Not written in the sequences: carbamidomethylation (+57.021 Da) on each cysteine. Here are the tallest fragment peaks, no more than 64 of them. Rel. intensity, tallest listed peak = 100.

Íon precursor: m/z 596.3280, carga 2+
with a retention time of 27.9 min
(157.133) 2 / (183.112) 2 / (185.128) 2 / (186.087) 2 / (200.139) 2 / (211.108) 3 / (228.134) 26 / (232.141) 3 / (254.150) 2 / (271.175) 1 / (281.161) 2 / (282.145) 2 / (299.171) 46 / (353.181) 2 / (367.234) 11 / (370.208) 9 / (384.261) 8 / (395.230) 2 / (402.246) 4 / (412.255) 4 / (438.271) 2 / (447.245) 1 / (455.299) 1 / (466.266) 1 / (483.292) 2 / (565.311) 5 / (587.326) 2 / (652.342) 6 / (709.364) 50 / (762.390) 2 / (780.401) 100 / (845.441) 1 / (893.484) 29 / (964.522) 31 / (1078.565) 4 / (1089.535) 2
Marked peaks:
232.141 → y(2) +GR
402.246 → y(4) +GI
565.311 → y(5) +Y
652.342 → y(6) +S
709.364 → y(7) +G
780.401 → y(8) +A
893.484 → y(9) +I
447.245 → y(9)²⁺
964.522 → y(10) +A
1078.565 → y(11) +N
228.134 → b(2) +LN
299.171 → b(3) +A
412.255 → b(4) +I
483.292 → b(5) +A
762.390 → y(8)-H2O
211.108 → b(2)-NH3
281.161 → b(3)-H2O
282.145 → b(3)-NH3
395.230 → b(4)-NH3
466.266 → b(5)-NH3
200.139 → a(2)
271.175 → a(3)
384.261 → a(4)
455.299 → a(5)
587.326 → parent-H2O²⁺
157.133 → int AI-CO
185.128 → int AI
186.087 → int NA
370.208 → int NAIA
First choice: LNAIAGSYGIGR
Chance of being right: 99%
Runners-up: -
Elemental formula: C52H86N16O16 | Error: +0.6 ppm | Matched intensity: 94% | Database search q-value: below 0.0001 | Protein: Argininosuccinate synthase (argG, A0A0D8FSV4) | Location: 240-251 | Precursor neutral mass: 1190.641 Da | Order taken from the database: G9-I10, G11-R12

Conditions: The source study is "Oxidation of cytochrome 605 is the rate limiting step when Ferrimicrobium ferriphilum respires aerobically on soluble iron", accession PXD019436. The biological source of the sample is Ferrimicrobium acidiphilum DSM 19497. Sample conditions: strain: DSM 19497; material: cells. Proteins were digested with trypsin. Precursors were fragmented using HCD; instrument: Orbitrap Fusion.